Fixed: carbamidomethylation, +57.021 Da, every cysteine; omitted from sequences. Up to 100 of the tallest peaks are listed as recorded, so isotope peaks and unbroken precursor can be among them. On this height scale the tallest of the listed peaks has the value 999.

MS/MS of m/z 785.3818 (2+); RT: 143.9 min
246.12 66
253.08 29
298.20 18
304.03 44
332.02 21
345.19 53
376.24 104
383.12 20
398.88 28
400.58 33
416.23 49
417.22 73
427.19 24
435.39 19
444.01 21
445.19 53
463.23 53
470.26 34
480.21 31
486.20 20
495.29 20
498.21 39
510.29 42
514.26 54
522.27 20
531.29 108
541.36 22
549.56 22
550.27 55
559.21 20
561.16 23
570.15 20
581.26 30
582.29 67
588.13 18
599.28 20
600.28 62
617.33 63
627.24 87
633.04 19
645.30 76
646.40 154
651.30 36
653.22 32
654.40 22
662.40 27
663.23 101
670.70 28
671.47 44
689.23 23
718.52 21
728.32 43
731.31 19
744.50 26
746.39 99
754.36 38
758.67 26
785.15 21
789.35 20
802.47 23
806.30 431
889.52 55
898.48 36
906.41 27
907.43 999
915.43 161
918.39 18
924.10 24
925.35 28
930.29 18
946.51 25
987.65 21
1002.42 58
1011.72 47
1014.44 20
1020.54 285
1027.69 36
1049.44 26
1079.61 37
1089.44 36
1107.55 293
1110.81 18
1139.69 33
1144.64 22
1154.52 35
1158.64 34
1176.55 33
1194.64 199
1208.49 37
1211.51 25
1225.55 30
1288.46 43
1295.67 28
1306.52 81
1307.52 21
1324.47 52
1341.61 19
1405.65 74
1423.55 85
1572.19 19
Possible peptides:
#1 LDFSSLTCDDAVVK [99%]
PTMs: only the fixed ones
Chemical formula: C67H108N16O25S
Precursor mass error: +6.3 ppm
Bonds covered: 12 of 13
Neutral mass: 1568.749 Da
Ion assignments:
246.12 y(2)
345.19 y(3)
416.23 y(4)
531.29 y(5)
646.40 y(6)
806.30 y(7)
907.43 y(8)
1020.54 y(9)
1107.55 y(10)
1194.64 y(11)
1341.61 y(12)
376.24 b(3)
463.23 b(4)
550.27 b(5)
663.23 b(6)
1154.52 b(10)
1225.55 b(11)
1423.55 b(13)
514.26 y(5)-NH3
789.35 y(7)-NH3
889.52 y(8)-H2O
1002.42 y(9)-H2O
1089.44 y(10)-H2O
1176.55 y(11)-H2O
445.19 b(4)-H2O
645.30 b(6)-H2O
746.39 b(7)-H2O
906.41 b(8)-H2O
1306.52 b(12)-H2O
1405.65 b(13)-H2O
522.27 a(5)
1307.52 b(12)-H2O isotope

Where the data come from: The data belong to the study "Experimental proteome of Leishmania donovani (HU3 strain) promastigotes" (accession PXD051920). The origin of the sample is Leishmania donovani. Mid-log promastigotes lysed in SDS/urea buffer; S-Trap trypsin digestion or short-run SDS-PAGE in-gel digestion with trypsin or chymotrypsin; C18 desalting; nanoLC (180 min gradient, C18) on LTQ-Orbitrap Velos Pro, top-20 DDA with dynamic exclusion. Sample details: strain: HU3; material: promastigote cells; time: mid-logarithmic growth phase; medium: RPMI with 10% fetal bovine serum and hemin. For digestion, trypsin was used. Source instrument: LTQ Orbitrap Velos. Fragment m/z values are accurate only to about 0.5.